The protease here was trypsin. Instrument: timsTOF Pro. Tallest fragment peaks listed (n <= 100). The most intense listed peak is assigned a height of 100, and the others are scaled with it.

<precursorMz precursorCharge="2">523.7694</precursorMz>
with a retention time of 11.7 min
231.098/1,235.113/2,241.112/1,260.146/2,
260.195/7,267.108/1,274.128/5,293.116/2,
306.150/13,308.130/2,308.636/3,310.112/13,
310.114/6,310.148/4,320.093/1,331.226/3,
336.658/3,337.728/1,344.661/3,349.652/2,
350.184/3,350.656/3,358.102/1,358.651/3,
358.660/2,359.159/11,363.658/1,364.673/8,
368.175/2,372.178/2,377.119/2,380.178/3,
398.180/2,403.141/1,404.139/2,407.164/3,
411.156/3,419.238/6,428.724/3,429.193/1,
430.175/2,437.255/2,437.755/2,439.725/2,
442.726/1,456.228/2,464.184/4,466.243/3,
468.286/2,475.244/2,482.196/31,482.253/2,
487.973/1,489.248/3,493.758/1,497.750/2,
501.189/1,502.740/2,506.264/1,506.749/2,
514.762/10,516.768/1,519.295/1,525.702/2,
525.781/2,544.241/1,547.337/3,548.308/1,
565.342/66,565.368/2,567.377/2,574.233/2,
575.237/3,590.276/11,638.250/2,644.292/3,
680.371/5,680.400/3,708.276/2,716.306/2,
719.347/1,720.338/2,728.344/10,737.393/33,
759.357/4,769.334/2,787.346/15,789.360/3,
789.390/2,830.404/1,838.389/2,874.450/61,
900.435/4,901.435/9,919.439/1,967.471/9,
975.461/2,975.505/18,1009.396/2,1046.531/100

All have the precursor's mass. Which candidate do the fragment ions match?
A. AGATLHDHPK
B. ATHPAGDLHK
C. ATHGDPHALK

Result: C, ATHGDPHALK. Match counts for b and y ions: 2 for A, 5 for B and 13 for C.

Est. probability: 0.99
Peaks accounted for:
- y(2), 260.195
- int. HGD, 310.114
- b(3), 310.148
- b(7)-H2O++, 349.652
- b(7)++, 358.660
- int. HGDP, 407.164
- int. PHAL, 419.238
- y(8)-H2O++, 428.724
- b(5)-H2O, 464.184
- y(4), 468.286
- b(5), 482.196
- precursor-H2O++, 514.762
- y(5), 565.342
- y(6), 680.371
- b(7), 716.306
- y(7), 737.393
- b(8)-H2O, 769.334
- b(8), 787.346
- y(8), 874.450
- b(9), 900.435
- y(9), 975.505
- precursor, 1046.531